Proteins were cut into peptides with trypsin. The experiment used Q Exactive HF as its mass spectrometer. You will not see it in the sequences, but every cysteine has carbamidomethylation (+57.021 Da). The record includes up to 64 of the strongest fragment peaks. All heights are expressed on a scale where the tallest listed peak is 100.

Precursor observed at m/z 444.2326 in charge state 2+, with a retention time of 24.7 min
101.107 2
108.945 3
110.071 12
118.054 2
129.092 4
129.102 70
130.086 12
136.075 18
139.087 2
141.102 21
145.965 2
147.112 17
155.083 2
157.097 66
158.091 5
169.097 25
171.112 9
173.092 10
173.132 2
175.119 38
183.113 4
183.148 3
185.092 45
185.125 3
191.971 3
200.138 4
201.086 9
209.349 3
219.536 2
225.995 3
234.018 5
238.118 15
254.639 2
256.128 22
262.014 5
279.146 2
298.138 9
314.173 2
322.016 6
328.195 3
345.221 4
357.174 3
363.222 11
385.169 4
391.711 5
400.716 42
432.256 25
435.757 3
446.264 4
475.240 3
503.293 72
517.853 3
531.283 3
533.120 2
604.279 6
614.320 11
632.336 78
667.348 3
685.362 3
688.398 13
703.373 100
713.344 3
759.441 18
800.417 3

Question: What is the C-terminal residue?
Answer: Arginine, i.e. R.

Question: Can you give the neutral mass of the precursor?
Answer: The calculation (m/z − 1.00728) × 2 returns 886.451 Da.

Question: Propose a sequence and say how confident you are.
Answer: SPAEASGLR
Conf.: 99%
Also possible: none close

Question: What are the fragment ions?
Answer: 175.119 = y1; 345.221 = y3; 432.256 = y4; 503.293 = y5; 632.336 = y6; 703.373 = y7; 800.417 = y8; 400.716 = y8++; 185.092 = b2; 256.128 = b3; 385.169 = b4; 713.344 = b8; 158.091 = y1-NH3; 328.195 = y3-NH3; 614.320 = y6-H2O; 685.362 = y7-H2O; 391.711 = y8-H2O++; 238.118 = b3-H2O; 157.097 = a2; 357.174 = a4; 141.102 = internal-PA-CO; 169.097 = internal-PA; 171.112 = internal-GL; 173.092 = internal-AE-CO; 201.086 = internal-AE; 298.138 = internal-PAE

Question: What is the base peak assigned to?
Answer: The ion y7 accounts for m/z 703.373: the last 7 residues (AEASGLR), charge 1+.

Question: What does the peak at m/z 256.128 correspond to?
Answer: The peak at m/z 256.128 is b3: the first 3 residues (SPA), charge 1+.

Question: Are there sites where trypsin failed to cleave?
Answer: No, none.